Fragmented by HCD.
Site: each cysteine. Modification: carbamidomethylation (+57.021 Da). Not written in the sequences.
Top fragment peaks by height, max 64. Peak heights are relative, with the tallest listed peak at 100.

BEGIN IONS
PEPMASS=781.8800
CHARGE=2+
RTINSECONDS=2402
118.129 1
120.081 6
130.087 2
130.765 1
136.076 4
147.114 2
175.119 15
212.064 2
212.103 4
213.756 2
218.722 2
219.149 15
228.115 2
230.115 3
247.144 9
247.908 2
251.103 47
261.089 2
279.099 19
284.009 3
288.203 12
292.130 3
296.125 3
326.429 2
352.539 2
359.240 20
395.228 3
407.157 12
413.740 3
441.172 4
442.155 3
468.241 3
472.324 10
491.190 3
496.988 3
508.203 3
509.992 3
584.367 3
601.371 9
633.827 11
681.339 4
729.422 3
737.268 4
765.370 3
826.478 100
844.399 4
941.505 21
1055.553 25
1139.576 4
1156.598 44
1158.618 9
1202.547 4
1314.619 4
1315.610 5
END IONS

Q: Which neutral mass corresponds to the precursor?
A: From (m/z − 1.00728) × 2 we get 1561.745 Da.

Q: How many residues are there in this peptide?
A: 13 amino acid residues.

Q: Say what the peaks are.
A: 826.478 [y7+], 251.103 [a2+], 1156.598 [y10+], 1055.553 [y9+], 941.505 [y8+], 359.240 [y3+], 279.099 [b2+], 175.119 [y1+], 407.157 [b3+], 288.203 [y2+], 633.827 [y11-H2O++], 472.324 [y4+], 601.371 [y5+], 1139.576 [y10-NH3+], 136.076 [Imm-Y], 737.268 [b6+], 212.103 [int(QT-H2O)], 230.115 [int(QT)], 292.130 [int(YQ)], 729.422 [y6+], 508.203 [b4+], 413.740 [y7++], 261.089 [b2-H2O+]

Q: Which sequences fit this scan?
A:
1) DYQTNDPQELALR (0.99)

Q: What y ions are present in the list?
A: y1, y2, y3, y4, y5, y6, y7, y8, y9 and y10.